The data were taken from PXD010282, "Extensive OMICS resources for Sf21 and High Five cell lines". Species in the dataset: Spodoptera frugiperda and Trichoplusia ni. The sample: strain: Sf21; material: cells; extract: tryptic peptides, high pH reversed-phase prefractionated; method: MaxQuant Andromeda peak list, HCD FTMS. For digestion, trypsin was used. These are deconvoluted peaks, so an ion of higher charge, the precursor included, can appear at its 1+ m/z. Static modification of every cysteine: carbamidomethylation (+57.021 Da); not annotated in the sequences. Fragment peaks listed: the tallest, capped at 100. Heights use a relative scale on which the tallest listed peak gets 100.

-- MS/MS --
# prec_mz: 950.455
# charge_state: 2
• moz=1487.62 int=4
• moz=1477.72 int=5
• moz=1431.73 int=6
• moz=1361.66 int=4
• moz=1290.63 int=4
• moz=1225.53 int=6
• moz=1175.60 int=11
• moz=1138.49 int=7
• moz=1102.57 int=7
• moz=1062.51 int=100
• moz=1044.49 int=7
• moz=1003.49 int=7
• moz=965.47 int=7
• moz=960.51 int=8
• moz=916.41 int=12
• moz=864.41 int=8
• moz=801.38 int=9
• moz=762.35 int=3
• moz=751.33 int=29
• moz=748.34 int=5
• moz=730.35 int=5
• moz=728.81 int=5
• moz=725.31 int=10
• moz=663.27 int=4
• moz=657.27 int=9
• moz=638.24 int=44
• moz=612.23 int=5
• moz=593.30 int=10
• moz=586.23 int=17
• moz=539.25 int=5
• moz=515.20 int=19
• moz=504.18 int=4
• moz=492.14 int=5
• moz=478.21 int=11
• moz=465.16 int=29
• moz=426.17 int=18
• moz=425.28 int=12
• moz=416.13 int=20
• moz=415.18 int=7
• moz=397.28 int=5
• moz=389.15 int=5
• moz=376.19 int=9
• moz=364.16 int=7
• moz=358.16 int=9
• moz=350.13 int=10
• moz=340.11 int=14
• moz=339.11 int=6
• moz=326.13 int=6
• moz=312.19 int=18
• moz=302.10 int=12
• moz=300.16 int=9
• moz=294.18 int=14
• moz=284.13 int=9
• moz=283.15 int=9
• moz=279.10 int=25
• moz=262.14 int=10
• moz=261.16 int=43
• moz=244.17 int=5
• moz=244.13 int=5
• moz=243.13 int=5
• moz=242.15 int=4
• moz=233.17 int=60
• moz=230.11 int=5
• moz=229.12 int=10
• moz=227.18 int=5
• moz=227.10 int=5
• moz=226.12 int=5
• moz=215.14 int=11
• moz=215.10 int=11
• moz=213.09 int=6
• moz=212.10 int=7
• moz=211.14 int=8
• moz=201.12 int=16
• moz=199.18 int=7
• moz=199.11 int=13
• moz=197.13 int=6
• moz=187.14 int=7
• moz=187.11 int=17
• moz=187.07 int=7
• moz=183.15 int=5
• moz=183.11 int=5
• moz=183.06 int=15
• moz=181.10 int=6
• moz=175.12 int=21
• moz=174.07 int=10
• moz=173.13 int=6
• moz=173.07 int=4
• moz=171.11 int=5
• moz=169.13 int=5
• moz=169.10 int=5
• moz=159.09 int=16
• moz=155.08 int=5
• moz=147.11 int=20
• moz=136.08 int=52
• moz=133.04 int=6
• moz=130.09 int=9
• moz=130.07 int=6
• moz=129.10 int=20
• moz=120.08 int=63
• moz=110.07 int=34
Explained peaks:
y1	147.11
y2	262.14
y4	478.21
y5	638.24
y6	751.33
y7	864.41
y8	965.47
y9	1062.51
y10	1175.60
y11	1290.63
y12	1361.66
b2	261.16
b4	539.25
b6	725.31
y1-H2O	129.10
y1-NH3	130.09
y2-H2O	244.13
a2	233.17
int. IPT-H2O	294.18
int. ADI	300.16
int. DAD	302.10
int. IPT	312.19
int. YDA	350.13
int. DADI	415.18
int. IPTI	425.28
int. FYD	426.17
int. YDAD	465.16
int. CTDD	492.14
imm(F)	120.08
imm(C(cam))	133.04
imm(Y)	136.08
Putative IDs:
- LFYDADIPTIICTDDK (99%)
Modified residues: only the fixed ones | Theoretical neutral mass: 1898.8972 Da | Share of listed intensity explained: 52% | Backbone bonds with an ion: 12 of 15